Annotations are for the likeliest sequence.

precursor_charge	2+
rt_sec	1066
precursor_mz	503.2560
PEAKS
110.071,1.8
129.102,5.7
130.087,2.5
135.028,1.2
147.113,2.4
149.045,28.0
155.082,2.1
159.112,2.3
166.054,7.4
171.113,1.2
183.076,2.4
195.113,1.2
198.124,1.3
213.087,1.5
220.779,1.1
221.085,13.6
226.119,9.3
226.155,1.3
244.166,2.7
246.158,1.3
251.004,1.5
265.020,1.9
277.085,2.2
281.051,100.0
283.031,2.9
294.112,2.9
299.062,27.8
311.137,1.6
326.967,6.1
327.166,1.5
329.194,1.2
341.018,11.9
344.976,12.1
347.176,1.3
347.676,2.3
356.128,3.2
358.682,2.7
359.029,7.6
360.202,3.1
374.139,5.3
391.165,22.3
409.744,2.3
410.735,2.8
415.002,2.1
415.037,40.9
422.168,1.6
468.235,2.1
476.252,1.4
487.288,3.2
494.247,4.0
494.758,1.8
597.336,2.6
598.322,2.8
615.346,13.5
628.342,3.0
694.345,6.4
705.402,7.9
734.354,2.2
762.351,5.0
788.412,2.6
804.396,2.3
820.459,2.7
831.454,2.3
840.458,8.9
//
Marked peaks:
y1 +M[Oxidation]: 166.054
y2 +Q: 294.112
y3 +P: 391.165
b5: 487.288
b6 +Q: 615.346
b8 +PQ: 840.458
y2-NH3: 277.085
y3-CH4SO: 327.166
y3-NH3: 374.139
b2-H2O: 198.124
b6-H2O: 597.336
b6-NH3: 598.322
prec-H2O^2: 494.247
Proposed peptides:
1) KSSLAQPQM[Oxidation] - almost certain, 99%
Modified residues: oxidation on M9 | Chemical formula: C41H72N12O15S | Calculated mass: 1004.4961 Da | Precursor error: +1.4 ppm | Backbone bonds with an ion: 4 of 8 | Measured neutral mass: 1004.497 Da | Order not shown by the fragments: K1-A5

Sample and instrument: The sample was sourced from Homo sapiens. The workflow contained no protease digestion step. Spectrometer: Orbitrap Ascend.